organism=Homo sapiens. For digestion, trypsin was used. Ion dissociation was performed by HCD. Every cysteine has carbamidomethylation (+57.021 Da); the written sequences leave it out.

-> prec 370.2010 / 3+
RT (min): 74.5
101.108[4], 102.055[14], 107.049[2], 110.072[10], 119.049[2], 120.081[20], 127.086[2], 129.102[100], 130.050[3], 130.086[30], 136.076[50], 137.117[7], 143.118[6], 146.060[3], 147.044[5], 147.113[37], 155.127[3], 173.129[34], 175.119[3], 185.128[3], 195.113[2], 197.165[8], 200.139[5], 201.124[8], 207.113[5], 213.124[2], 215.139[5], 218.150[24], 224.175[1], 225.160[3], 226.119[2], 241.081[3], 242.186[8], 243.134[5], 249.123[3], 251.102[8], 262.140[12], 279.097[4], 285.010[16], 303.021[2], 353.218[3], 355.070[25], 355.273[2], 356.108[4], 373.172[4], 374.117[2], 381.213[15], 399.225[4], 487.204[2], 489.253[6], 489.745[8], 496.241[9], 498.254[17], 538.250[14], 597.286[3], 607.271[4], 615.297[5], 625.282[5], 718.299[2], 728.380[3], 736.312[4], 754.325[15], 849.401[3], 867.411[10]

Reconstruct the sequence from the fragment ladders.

In neutral form, the 3+ precursor at m/z 370.2010 has a mass of 1107.581 Da.

y ladder, read from the C-terminal end, beginning with water plus a proton (19.018):
y1 147.113: +128.095 = K
y2 218.150: +71.037 = A
y3 381.213: +163.063 = Y
y4 496.241: +115.028 = D
y5 625.282: +129.041 = E
y6 754.325: +129.043 = E
y7 867.411: +113.086 = L/I
Delta mass, final y ion to intact peptide (MH+): 241.18 = a gap that may be K + L/I (this step gives no order)

b ladder as read from the N-terminus, with a proton (1.007) as the base:
b2 242.186: +241.179 = a gap that may be K + L/I (this step gives no order)
b3 355.273: +113.087 = L/I
b 728.380: +373.107 = an unresolved gap
From the last b ion up to MH+ less water: 362.20 = an unresolved gap

Sequence with mass gaps: [241.179]LEEDYAK. L stands for leucine or isoleucine, which have the same mass.

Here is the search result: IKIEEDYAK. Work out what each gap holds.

241.179: IK, 241.179 by calculation
Total: 1107.581 Da calculated, 1107.581 Da from the precursor.

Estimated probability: 99%
Fragment annotation: 147.113: y1; 218.150: y2; 381.213: y3; 496.241: y4; 625.282: y5; 754.325: y6; 867.411: y7; 498.254: y8 2+; 242.186: b2; 355.273: b3; 728.380: b6; 129.102: y1-H2O; 130.086: y1-NH3; 200.139: y2-H2O; 201.124: y2-NH3; 607.271: y5-H2O; 736.312: y6-H2O; 849.401: y7-H2O; 489.253: y8-H2O 2+; 489.745: y8-NH3 2+; 224.175: b2-H2O; 225.160: b2-NH3; 215.139: int IE-CO; 243.134: int IE; 251.102: int DY-CO; 279.097: int DY; 356.108: int EED-H2O; 374.117: int EED; 487.204: int IEED; 101.108: Imm-K; 102.055: Imm-E; 136.076: Imm-Y